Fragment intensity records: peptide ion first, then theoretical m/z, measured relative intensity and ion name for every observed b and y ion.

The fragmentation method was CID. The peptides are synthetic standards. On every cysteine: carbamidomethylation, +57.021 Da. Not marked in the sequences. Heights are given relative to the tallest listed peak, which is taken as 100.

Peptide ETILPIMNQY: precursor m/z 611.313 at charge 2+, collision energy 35
182.081, int 4 [y1]
231.098, int 1 [b2]
310.140, int 2 [y2]
344.182, int 19 [b3]
424.183, int 24 [y3]
457.266, int 45 [b4]
554.318, int 5 [b5]
555.223, int 18 [y4]
667.403, int 14 [b6]
668.307, int 5 [y5]
765.360, int 100 [y6]
798.443, int 32 [b7]
878.444, int 8 [y7]
912.486, int 3 [b8]
991.528, int 1 [y8]
1040.544, int 15 [b9]

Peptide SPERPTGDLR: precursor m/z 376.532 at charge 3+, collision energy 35
175.119, int 3 [y1]
185.092, int 16 [b2]
235.622, int 3 [b4++]
284.148, int 2 [b5++]
288.203, int 71 [y2]
314.135, int 4 [b3]
329.680, int 4 [y6++]
334.672, int 4 [b6++]
363.182, int 3 [b7++]
403.230, int 2 [y3]
407.730, int 11 [y7++]
420.696, int 58 [b8++]
460.251, int 5 [y4]
470.236, int 5 [b4]
472.251, int 100 [y8++]
477.238, int 2 [b9++]
520.778, int 41 [y9++]
561.299, int 1 [y5]
567.289, int 1 [b5]
658.352, int 3 [y6]

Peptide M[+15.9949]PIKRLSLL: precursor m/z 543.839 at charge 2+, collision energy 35
243.641, int 1 [b4++]
245.095, int 27 [b2]
245.186, int 27 [y2]
301.205, int 2 [y5++]
332.218, int 5 [y3]
358.180, int 46 [b3]
365.253, int 3 [y6++]
378.233, int 5 [b6++]
421.749, int 63 [b7++]
421.795, int 63 [y7++]
445.302, int 5 [y4]
470.321, int 51 [y8++]
478.292, int 100 [b8++]
486.274, int 7 [b4]
601.403, int 43 [y5]
642.376, int 8 [b5]
729.498, int 78 [y6]
755.460, int 9 [b6]
842.492, int 39 [b7]
842.582, int 39 [y7]
939.635, int 18 [y8]
955.576, int 3 [b8]

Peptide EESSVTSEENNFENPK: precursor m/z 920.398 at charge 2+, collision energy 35
259.092, int 1 [b2]
346.124, int 2 [b3]
358.208, int 18 [y3]
433.157, int 1 [b4]
487.251, int 11 [y4]
496.228, int 15 [y8++]
532.225, int 7 [b5]
604.265, int 1 [y10++]
633.273, int 5 [b6]
634.320, int 20 [y5]
654.789, int 3 [y11++]
704.323, int 3 [y12++]
720.305, int 3 [b7]
747.839, int 2 [y13++]
748.362, int 17 [y6]
791.355, int 16 [y14++]
849.347, int 5 [b8]
862.405, int 28 [y7]
978.390, int 5 [b9]
991.448, int 42 [y8]
1092.433, int 4 [b10]
1120.491, int 28 [y9]
1206.476, int 5 [b11]
1207.523, int 61 [y10]
1308.570, int 100 [y11]
1353.544, int 4 [b12]
1407.639, int 9 [y12]
1482.587, int 10 [b13]
1494.671, int 4 [y13]
1581.703, int 2 [y14]
1596.630, int 20 [b14]
1693.682, int 1 [b15]

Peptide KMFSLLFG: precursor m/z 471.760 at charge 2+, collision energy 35
223.108, int 53 [y2]
260.143, int 6 [b2]
304.167, int 1 [b5++]
336.192, int 11 [y3]
360.709, int 3 [b6++]
407.211, int 13 [b3]
434.243, int 64 [b7++]
449.276, int 19 [y4]
494.243, int 17 [b4]
536.308, int 11 [y5]
607.327, int 15 [b5]
683.376, int 17 [y6]
720.411, int 100 [b6]
814.417, int 1 [y7]
867.480, int 8 [b7]

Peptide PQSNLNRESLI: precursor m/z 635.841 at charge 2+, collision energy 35
226.119, int 20 [b2]
245.186, int 5 [y2]
309.184, int 1 [y5++]
313.151, int 7 [b3]
332.218, int 2 [y3]
366.206, int 1 [y6++]
405.714, int 6 [b7++]
422.748, int 3 [y7++]
427.194, int 6 [b4]
461.261, int 11 [y4]
470.236, int 21 [b8++]
513.752, int 31 [b9++]
523.285, int 7 [y9++]
540.278, int 12 [b5]
570.294, int 100 [b10++]
587.315, int 10 [y10++]
617.362, int 65 [y5]
654.321, int 2 [b6]
731.405, int 18 [y6]
810.422, int 12 [b7]
844.489, int 11 [y7]
939.464, int 10 [b8]
958.532, int 11 [y8]
1026.496, int 10 [b9]
1045.564, int 56 [y9]
1139.580, int 6 [b10]
1173.622, int 5 [y10]

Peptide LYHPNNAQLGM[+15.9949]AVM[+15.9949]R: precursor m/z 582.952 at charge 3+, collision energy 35
175.119, int 3 [y1]
211.115, int 1 [y3++]
256.137, int 1 [b4++]
277.155, int 1 [b2]
313.158, int 1 [b5++]
320.151, int 7 [y5++]
322.154, int 11 [y2]
348.662, int 15 [y6++]
370.180, int 1 [b6++]
405.204, int 49 [y7++]
405.698, int 49 [b7++]
414.214, int 17 [b3]
421.223, int 23 [y3]
469.728, int 56 [b8++]
492.260, int 24 [y4]
504.752, int 5 [y9++]
511.266, int 1 [b4]
526.270, int 53 [b9++]
554.780, int 23 [b10++]
561.773, int 35 [y10++]
625.309, int 1 [b5]
628.298, int 20 [b11++]
639.295, int 26 [y5]
663.817, int 25 [b12++]
667.321, int 9 [y12++]
696.317, int 100 [y6]
713.351, int 8 [b13++]
735.851, int 4 [y13++]
739.352, int 7 [b6]
786.869, int 24 [b14++]
809.401, int 52 [y7]
810.389, int 30 [b7]
937.459, int 10 [y8]
938.448, int 35 [b8]
1008.497, int 1 [y9]
1051.532, int 9 [b9]
1108.553, int 3 [b10]
1122.539, int 1 [y10]
1236.582, int 1 [y11]
1255.589, int 1 [b11]
1326.626, int 1 [b12]
1470.694, int 1 [y13]

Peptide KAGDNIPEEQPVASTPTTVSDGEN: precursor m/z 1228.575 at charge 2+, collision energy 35
372.188, int 2 [b4]
434.152, int 3 [y4]
486.231, int 3 [b5]
521.184, int 32 [y5]
599.315, int 42 [b6]
620.252, int 6 [y6]
675.338, int 1 [b13++]
696.367, int 1 [b7]
721.300, int 5 [y7]
769.378, int 2 [b15++]
817.905, int 1 [b16++]
822.348, int 2 [y8]
825.410, int 6 [b8]
868.429, int 1 [b17++]
919.400, int 74 [y9]
954.453, int 26 [b9]
968.487, int 4 [b19++]
1012.003, int 11 [b20++]
1020.448, int 30 [y10]
1069.516, int 38 [b21++]
1082.511, int 100 [b10]
1098.027, int 3 [b22++]
1107.480, int 20 [y11]
1162.548, int 15 [b23++]
1178.517, int 27 [y12]
1179.564, int 14 [b11]
1277.586, int 1 [y13]
1278.632, int 56 [b12]
1349.670, int 54 [b13]
1374.638, int 60 [y14]
1436.702, int 30 [b14]
1502.697, int 13 [y15]
1537.749, int 83 [b15]
1631.740, int 3 [y16]
1634.802, int 2 [b16]
1735.850, int 8 [b17]
1760.782, int 1 [y17]
1836.897, int 7 [b18]
1857.835, int 46 [y18]
1935.966, int 38 [b19]
1970.919, int 1 [y19]